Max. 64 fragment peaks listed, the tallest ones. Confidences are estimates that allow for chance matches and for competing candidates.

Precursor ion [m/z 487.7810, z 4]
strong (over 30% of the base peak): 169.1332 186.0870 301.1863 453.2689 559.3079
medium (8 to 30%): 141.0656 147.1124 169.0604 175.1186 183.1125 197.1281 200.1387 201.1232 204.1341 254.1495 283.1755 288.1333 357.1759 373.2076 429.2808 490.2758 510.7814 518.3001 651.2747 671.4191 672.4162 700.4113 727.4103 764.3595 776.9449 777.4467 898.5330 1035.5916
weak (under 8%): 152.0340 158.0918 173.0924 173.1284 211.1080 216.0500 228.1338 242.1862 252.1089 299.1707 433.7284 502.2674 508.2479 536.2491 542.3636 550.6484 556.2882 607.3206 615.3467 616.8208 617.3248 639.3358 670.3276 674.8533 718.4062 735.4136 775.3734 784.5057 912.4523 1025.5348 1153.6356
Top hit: ANIPVGTFIHNIELKPGK [0.99]
Formula: C90H146N24O24
Mass error: +0.4 ppm
Share of listed intensity explained: 44%
Taxon: Streptococcus mutans
Measured neutral mass: 1947.095 Da
Stretches of unproven order: A1-N2, G6-I9, N11-E13
Ion assignments:
  147.1124 y1
  204.1341 y2
  301.1863 y3
  429.2808 y4
  542.3636 y5
  898.5330 y8
  1035.5916 y9
  518.3001 y9^2+
  727.4103 y13^2+
  776.9449 y14^2+
  550.6484 y15^3+
  186.0870 b2
  299.1707 b3
  283.1755 y3-H2O
  718.4062 y13-H2O^2+
  169.0604 b2-NH3
  158.0918 a2
  254.1495 int PVG
  357.1759 int NIE
  502.2674 int PVGTF
  615.3467 int PVGTFI
  777.4467 y14^2+ M+1

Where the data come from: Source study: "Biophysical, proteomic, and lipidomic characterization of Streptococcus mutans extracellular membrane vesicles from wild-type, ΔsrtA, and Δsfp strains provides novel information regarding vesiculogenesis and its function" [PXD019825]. Sample species: Streptococcus mutans serotype C. Recorded for this sample: material: cytoplasmic membrane; medium: Terleckyj defined medium; genotype: wild type. Enzyme used for proteolysis: trypsin. Acquisition instrument: Q Exactive HF.